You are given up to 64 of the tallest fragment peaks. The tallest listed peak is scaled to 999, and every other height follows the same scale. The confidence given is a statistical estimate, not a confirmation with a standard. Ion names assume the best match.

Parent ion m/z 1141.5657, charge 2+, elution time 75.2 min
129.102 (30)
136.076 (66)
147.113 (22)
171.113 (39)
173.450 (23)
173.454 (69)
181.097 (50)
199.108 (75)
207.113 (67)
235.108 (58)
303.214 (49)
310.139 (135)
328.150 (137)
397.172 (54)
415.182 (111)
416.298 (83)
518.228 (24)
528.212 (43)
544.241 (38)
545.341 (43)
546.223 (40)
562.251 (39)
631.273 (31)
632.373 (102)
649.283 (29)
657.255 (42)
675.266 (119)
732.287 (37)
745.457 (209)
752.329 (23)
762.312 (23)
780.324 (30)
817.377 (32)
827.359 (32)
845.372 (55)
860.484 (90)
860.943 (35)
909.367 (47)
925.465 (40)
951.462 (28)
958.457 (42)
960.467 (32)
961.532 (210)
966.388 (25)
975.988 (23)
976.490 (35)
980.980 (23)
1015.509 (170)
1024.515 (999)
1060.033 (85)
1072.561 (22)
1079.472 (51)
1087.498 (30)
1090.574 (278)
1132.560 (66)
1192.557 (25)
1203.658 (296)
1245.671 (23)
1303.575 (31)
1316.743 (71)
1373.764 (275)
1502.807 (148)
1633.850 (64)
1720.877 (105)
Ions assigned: 147.113 = y(1), 303.214 = y(2), 416.298 = y(3), 545.341 = y(4), 632.373 = y(5), 745.457 = y(6), 860.484 = y(7), 961.532 = y(8), 1090.574 = y(9), 1203.658 = y(10), 1316.743 = y(11), 1373.764 = y(12), 1502.807 = y(13), 1633.850 = y(14), 1720.877 = y(15), 860.943 = y(15)++, 925.465 = y(16)++, 975.988 = y(17)++, 1024.515 = y(18)++, 1060.033 = y(19)++, 235.108 = b(2), 562.251 = b(5), 649.283 = b(6), 780.324 = b(7), 909.367 = b(8), 966.388 = b(9), 1079.472 = b(10), 1192.557 = b(11), 129.102 = y(1)-H2O, 1072.561 = y(9)-H2O, 1015.509 = y(18)-H2O++, 544.241 = b(5)-H2O, 631.273 = b(6)-H2O, 762.312 = b(7)-H2O, 207.113 = a(2), 752.329 = a(7), 1132.560 = p-H2O++, 171.113 = GL internal, 181.097 = PT-H2O internal, 199.108 = PT internal, 310.139 = PTE-H2O internal, 328.150 = PTE internal, 415.182 = PTES internal, 546.223 = PTESM internal, 675.266 = PTESME internal, 136.076 = immonium Y, 976.490 = y(17)++ isotope
Candidate: YAPTESMEGLLETDLSELRK (confident)
Mass error: +0.9 ppm; Bonds covered: 19 of 19; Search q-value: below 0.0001; Protein match: Uncharacterized protein (SMUL_3239, A0AA86AP31); Location: 250-269; Taxon: Sulfurospirillum multivorans; Order not fixed by the main ion series: none

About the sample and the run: The study's record names Sulfurospirillum multivorans and Sulfurospirillum cavolei NBRC 109482. Conditions of this sample: material: cells; extract: crude extract, short SDS gel cleanup. Digestion: trypsin. Run on Orbitrap Fusion, fragmented with HCD.